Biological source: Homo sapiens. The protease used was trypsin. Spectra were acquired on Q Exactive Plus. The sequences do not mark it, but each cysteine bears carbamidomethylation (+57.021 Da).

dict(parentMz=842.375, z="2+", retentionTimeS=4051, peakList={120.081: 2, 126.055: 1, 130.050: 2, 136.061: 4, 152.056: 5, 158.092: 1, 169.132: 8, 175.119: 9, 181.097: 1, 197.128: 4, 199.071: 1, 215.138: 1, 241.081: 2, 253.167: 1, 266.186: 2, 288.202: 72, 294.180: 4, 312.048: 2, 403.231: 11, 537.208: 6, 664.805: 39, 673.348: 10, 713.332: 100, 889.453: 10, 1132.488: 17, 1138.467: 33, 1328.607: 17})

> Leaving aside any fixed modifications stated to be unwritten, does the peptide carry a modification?
Yes, the peptide is modified: acetylation on the N-terminus and phosphorylation on Y6.

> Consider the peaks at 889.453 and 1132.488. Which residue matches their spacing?
Measured gap 243.035 versus residue mass 243.030: a match to tyrosine (Y) with phosphorylation.

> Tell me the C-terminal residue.
Arginine [R].

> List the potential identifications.
[Acetyl]-SEPPVY[Phospho]CNLVDLR
Certainty: 99%
Alternatives: none close

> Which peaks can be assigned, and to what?
130.050 is b1+, 158.092 is y1-NH3+, 169.132 is internal-PV-CO, 175.119 is y1+, 197.128 is internal-PV, 241.081 is b2-H2O+, 288.202 is y2+, 294.180 is internal-PPV, 403.231 is y3+, 537.208 is internal-PPVY[Phospho], 664.805 is y10++, 713.332 is y11++, 889.453 is y7+, 1132.488 is y8+, 1328.607 is y10+

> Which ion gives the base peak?
m/z 713.332 is identified as y11++, representing the last 11 residues (PPVYCNLVDLR), charge 2+.

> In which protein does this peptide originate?
Rho GTPase-activating protein 9 (ARHGAP9, Q9BRR9), residues 186 to 198.